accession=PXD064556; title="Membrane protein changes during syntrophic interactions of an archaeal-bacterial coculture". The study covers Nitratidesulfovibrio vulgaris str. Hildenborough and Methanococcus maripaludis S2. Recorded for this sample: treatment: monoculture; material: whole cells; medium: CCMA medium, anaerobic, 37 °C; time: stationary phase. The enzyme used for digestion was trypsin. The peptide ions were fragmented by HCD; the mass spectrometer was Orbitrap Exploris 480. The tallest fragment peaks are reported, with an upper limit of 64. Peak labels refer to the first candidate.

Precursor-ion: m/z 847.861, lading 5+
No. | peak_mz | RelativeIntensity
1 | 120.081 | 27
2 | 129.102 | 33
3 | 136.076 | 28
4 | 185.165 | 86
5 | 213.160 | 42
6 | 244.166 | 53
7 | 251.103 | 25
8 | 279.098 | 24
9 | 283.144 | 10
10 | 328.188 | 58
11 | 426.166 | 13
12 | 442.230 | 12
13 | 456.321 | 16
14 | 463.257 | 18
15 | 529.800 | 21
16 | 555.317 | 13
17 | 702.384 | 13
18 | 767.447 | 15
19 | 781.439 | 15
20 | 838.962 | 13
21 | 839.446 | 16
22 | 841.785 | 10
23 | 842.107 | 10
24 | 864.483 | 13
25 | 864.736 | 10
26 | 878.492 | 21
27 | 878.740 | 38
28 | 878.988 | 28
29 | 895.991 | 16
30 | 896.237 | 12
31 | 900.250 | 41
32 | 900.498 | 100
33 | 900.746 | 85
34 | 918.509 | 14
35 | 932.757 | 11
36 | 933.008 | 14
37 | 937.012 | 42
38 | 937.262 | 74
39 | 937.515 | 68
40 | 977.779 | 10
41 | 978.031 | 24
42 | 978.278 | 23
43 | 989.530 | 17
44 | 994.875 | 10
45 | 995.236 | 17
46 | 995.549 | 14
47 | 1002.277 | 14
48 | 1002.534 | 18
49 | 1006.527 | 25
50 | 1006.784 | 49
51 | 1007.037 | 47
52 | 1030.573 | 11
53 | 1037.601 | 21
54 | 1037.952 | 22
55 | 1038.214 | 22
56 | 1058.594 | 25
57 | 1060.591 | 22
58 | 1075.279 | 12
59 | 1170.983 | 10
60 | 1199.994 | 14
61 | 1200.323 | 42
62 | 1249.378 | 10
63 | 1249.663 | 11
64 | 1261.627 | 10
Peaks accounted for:
244.17,y2 +PK
456.32,y4 +VL
1058.59,y9
529.80,y9++
767.45,y13++
1075.28,y27+++
1170.98,y30+++ +GTE
1199.99,y31+++ +S
213.16,b2 +VL
328.19,b3 +D
129.10,y1-H2O
185.17,a2
426.17,DYF internal
120.08,imm(F)
136.08,imm(Y)
1200.32,y31+++ iso1
Sequence: VLDYFSGTELQNYFEKLKNNGIKPIHKPQYVDVLPK
Confidence: probable
Other contenders: n/a
Mods: none; Molecular formula: C198H304N48O55; Intensity explained: 30%; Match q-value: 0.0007; Taxon: Methanococcus maripaludis; Observed mass: 4234.269 Da; Order not shown by the fragments: V1-L2, Y4-F5, G7-E9, L10-K23, P24-K27, P28-D32, V33-L34, P35-K36